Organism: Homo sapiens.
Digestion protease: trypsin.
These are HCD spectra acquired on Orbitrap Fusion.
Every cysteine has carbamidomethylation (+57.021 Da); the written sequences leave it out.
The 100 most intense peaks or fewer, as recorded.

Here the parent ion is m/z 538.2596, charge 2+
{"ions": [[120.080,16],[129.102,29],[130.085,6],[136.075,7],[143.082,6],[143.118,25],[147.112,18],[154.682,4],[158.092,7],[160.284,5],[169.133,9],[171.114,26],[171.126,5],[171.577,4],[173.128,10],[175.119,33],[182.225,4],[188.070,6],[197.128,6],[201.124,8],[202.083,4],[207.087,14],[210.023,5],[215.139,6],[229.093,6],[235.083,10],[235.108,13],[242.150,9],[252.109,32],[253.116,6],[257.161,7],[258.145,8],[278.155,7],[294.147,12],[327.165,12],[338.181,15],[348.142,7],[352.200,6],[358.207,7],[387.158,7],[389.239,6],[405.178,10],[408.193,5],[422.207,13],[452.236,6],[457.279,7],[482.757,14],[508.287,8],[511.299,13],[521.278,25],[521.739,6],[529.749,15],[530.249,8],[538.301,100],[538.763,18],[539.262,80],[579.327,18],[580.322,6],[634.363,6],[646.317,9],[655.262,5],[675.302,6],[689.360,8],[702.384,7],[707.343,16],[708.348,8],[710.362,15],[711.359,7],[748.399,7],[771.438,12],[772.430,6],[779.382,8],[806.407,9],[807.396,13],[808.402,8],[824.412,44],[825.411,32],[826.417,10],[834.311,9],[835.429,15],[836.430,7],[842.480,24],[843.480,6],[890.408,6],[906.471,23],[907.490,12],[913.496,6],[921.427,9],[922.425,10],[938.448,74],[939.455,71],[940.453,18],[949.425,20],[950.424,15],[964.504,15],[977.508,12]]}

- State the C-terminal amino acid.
  Arginine, written R.

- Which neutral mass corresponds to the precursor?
  The neutral mass is 1074.505 Da, from (m/z − 1.00728) × 2.

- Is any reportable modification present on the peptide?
  None to report.

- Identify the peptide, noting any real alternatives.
  #1 HNNMASFVR: confident, 99%

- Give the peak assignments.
  175.119 -> y_1 | 508.287 -> y_4 | 579.327 -> y_5 | 710.362 -> y_6 | 824.412 -> y_7 | 938.448 -> y_8 | 252.109 -> b_2 | 655.262 -> b_6 | 158.092 -> y_1-NH3 | 257.161 -> y_2-NH3 | 806.407 -> y_7-H2O | 921.427 -> y_8-NH3 | 235.083 -> b_2-NH3 | 348.142 -> b_3-H2O | 529.749 -> parent-NH3++ | 120.080 -> Imm-F | 530.249 -> parent-NH3++ iso1 | 711.359 -> y_6 iso1 | 825.411 -> y_7 iso1 | 826.417 -> y_7 iso2 | 922.425 -> y_8-NH3 iso1 | 939.455 -> y_8 iso1 | 940.453 -> y_8 iso2
Probable second peptide in the scan: VAASNIVQM(+15.99)K [z=2] - 147.112 -> y_1 | 171.114 -> b_2 | 242.150 -> b_3 | 294.147 -> y_2 | 422.207 -> y_3 | 521.278 -> y_4 | 634.363 -> y_5 | 748.399 -> y_6 | 835.429 -> y_7 | 906.471 -> y_8 | 977.508 -> y_9